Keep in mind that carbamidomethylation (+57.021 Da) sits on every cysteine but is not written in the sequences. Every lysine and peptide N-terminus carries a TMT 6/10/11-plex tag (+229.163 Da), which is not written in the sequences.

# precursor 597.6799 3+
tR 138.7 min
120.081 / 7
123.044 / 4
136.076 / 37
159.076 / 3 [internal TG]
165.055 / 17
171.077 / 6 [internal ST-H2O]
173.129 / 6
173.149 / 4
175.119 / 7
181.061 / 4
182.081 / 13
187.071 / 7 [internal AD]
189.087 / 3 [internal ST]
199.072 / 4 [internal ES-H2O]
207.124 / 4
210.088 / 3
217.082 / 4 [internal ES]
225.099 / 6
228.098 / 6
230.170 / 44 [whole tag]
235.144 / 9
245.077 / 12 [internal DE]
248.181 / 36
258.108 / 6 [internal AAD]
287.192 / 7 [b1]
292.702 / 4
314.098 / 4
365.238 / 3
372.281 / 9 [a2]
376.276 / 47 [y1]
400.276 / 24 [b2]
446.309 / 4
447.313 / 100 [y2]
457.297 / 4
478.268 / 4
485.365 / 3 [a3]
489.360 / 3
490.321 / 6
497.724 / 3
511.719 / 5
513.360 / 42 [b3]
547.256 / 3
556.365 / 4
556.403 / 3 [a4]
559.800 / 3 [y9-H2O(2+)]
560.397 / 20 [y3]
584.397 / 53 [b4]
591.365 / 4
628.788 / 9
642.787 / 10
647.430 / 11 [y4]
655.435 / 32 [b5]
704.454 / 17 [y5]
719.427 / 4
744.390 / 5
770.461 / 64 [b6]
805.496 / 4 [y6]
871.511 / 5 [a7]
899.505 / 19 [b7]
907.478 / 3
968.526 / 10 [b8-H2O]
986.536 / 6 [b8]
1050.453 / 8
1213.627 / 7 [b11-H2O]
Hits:
1) GILAADESTGSIAK (prob. 0.99)
Modified residues: only the fixed ones
Calculated mass: 1790.0191 Da
Explained intensity: 70%
Bond coverage: 13 of 13
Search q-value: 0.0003
Protein match: Fructose-bisphosphate aldolase A (ALDOA, P04075)
Location: 29-42
Observed mass: 1790.018 Da

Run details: The biological material was derived from Homo sapiens. Conditions of this sample: material: lung tissue; clinical group: never-smoker lung adenocarcinoma without EGFR or ALK alteration; extract: tryptic peptides, high-pH reversed-phase fraction, global proteome; fraction: 20. Enzyme used for proteolysis: trypsin. Acquisition details: instrument Q Exactive, fragmentation HCD.